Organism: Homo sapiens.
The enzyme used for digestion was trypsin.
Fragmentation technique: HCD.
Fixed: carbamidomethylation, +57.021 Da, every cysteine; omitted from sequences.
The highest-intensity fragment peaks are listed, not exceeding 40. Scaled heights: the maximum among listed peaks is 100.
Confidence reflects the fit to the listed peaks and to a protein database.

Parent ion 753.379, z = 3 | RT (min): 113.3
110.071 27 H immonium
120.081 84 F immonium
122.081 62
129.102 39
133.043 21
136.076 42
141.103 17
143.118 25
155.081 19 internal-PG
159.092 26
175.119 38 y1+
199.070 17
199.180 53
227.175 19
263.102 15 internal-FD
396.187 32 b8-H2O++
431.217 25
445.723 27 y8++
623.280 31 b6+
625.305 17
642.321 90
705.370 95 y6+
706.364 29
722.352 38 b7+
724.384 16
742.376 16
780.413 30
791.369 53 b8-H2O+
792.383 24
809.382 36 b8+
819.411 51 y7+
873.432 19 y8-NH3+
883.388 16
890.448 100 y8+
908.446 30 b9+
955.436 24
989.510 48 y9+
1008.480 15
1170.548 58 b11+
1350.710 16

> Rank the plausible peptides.
HGVDVDVSVFDVVANPGQTFR
Estimated confidence: 0.99

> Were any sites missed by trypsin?
Count: 0.